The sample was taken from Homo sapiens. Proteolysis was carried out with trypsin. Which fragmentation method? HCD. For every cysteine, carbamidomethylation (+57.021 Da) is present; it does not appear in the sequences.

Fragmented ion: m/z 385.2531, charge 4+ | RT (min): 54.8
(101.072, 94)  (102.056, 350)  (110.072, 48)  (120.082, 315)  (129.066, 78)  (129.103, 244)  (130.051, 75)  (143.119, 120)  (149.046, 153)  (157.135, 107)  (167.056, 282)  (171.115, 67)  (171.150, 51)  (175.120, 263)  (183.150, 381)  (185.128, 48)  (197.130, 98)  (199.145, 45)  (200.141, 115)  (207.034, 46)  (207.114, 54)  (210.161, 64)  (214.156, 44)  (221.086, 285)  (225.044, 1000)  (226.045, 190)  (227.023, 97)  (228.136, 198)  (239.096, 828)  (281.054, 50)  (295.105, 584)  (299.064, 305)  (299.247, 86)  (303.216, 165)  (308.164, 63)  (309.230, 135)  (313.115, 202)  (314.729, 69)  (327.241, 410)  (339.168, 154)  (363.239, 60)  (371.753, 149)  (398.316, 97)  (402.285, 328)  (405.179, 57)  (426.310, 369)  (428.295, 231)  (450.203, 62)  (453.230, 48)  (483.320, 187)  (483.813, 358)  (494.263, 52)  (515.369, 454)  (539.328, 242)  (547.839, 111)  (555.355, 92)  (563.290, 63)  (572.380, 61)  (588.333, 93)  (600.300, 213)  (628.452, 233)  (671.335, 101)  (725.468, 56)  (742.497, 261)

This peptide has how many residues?
Length: 13 residues.

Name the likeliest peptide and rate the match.
  KVVVEQLNLLVKR | 99%

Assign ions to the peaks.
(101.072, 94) [immonium Q]  (102.056, 350) [immonium E]  (110.072, 48) [unassigned]  (120.082, 315) [unassigned]  (129.066, 78) [unassigned]  (129.103, 244) [unassigned]  (130.051, 75) [unassigned]  (143.119, 120) [unassigned]  (149.046, 153) [unassigned]  (157.135, 107) [unassigned]  (167.056, 282) [unassigned]  (171.115, 67) [unassigned]  (171.150, 51) [unassigned]  (175.120, 263) [y1]  (183.150, 381) [unassigned]  (185.128, 48) [unassigned]  (197.130, 98) [unassigned]  (199.145, 45) [unassigned]  (200.141, 115) [unassigned]  (207.034, 46) [unassigned]  (207.114, 54) [unassigned]  (210.161, 64) [b2-H2O]  (214.156, 44) [unassigned]  (221.086, 285) [unassigned]  (225.044, 1000) [unassigned]  (226.045, 190) [unassigned]  (227.023, 97) [unassigned]  (228.136, 198) [unassigned]  (239.096, 828) [unassigned]  (281.054, 50) [unassigned]  (295.105, 584) [unassigned]  (299.064, 305) [unassigned]  (299.247, 86) [a3]  (303.216, 165) [y2]  (308.164, 63) [unassigned]  (309.230, 135) [b3-H2O]  (313.115, 202) [unassigned]  (314.729, 69) [y5++]  (327.241, 410) [b3]  (339.168, 154) [unassigned]  (363.239, 60) [y6-NH3++]  (371.753, 149) [y6++]  (398.316, 97) [a4]  (402.285, 328) [y3]  (405.179, 57) [unassigned]  (426.310, 369) [b4]  (428.295, 231) [y7++]  (450.203, 62) [unassigned]  (453.230, 48) [unassigned]  (483.320, 187) [unassigned]  (483.813, 358) [y8-NH3++]  (494.263, 52) [unassigned]  (515.369, 454) [y4]  (539.328, 242) [unassigned]  (547.839, 111) [y9-H2O++]  (555.355, 92) [b5]  (563.290, 63) [unassigned]  (572.380, 61) [unassigned]  (588.333, 93) [unassigned]  (600.300, 213) [unassigned]  (628.452, 233) [y5]  (671.335, 101) [unassigned]  (725.468, 56) [y6-NH3]  (742.497, 261) [y6]

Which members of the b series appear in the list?
b3, b4 and b5.

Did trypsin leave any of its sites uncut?
No cut occurred after K1 and K12, so the count is 2.